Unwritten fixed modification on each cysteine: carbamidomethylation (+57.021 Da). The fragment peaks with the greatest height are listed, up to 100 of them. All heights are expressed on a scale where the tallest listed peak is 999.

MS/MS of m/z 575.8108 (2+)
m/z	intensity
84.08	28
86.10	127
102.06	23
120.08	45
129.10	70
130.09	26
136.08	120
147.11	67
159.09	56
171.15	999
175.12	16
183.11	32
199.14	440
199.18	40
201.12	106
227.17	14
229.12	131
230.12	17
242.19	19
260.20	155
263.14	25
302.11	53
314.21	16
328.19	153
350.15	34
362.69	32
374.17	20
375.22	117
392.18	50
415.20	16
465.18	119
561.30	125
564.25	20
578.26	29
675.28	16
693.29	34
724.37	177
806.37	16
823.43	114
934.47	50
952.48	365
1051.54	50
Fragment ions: {"147.11": "y1 +K", "260.20": "y2 +L", "375.22": "y3 +D", "561.30": "y4 +W", "724.37": "y5 +Y", "362.69": "y5^2", "823.43": "y6 +V", "952.48": "y7 +E", "1051.54": "y8 +V", "199.14": "b2 +VV", "328.19": "b3 +E", "129.10": "y1-H2O", "130.09": "y1-NH3", "242.19": "y2-H2O", "934.47": "y7-H2O", "171.15": "a2", "201.12": "int(VE-CO)", "229.12": "int(VE)", "263.14": "int(VY)", "302.11": "int(WD)", "350.15": "int(YW)", "374.17": "int(EVY-H2O)", "392.18": "int(EVY)", "415.20": "int(WDL)", "465.18": "int(YWD)", "564.25": "int(VYWD)", "578.26": "int(EVYW)", "84.08": "imm. K-NH3", "86.10": "imm. L/I", "102.06": "imm. E", "136.08": "imm. Y", "159.09": "imm. W"}
Best match: VVEVYWDLK - 0.99
Elemental formula: C56H83N11O15; Monoisotopic mass: 1149.6070 Da; Precursor mass error: +0.0 ppm; Explained intensity: 94%; Bonds covered: 8 of 8; Neutral mass: 1149.607 Da

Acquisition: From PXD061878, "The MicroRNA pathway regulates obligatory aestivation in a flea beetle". The sample was obtained from Psylliodes chrysocephalus. Recorded for this sample: material: whole body, adult females (pool of 4). Protease used: trypsin. Fragmentation: HCD; instrument: Q Exactive.